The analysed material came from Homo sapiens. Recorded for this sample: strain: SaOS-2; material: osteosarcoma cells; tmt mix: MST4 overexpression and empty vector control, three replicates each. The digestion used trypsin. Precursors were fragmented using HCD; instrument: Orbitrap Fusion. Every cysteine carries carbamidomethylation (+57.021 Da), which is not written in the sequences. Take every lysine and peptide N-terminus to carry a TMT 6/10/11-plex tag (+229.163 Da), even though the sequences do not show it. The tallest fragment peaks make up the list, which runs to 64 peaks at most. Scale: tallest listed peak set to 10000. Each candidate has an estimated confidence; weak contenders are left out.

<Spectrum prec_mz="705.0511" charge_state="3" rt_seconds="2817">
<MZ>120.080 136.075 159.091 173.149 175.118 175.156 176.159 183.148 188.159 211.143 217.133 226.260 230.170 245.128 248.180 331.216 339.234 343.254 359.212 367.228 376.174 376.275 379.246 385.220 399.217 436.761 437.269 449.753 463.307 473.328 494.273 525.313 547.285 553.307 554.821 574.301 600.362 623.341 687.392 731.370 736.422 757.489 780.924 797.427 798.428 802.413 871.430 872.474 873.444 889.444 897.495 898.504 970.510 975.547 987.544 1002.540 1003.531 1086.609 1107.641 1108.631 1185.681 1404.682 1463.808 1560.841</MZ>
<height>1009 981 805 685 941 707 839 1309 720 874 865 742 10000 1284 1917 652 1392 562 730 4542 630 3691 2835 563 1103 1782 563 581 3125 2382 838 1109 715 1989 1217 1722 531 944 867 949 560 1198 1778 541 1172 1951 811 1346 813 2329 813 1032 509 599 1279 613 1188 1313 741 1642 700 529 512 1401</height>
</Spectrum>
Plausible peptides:
* HWPFMVVN[Deamidated]DAGRPK, probability 98%
PTMs: deamidation on N8 | Matched intensity: 52% | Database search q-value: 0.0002 | Protein's organism: Homo sapiens | Stretches of unproven order: P3-F4, A10-R12
Interpreted peaks: 376.275 [y1 +K] | 473.328 [y2 +P] | 757.489 [y5 +AGR] | 379.246 [y5^2] | 436.761 [y6^2 +D] | 987.544 [y7 +N[Deamidated]] | 494.273 [y7^2] | 1086.609 [y8 +V] | 1185.681 [y9 +V] | 1560.841 [y12 +PFM] | 780.924 [y12^2] | 367.228 [b1 +H] | 553.307 [b2 +W] | 797.427 [b4 +PF] | 399.217 [b4^2] | 970.510 [y7-17] | 339.234 [a1] | 525.313 [a2] | 574.301 [int. PFMVV] | 120.080 [immonium F] | 159.091 [immonium W] | 230.170 [cleaved tag]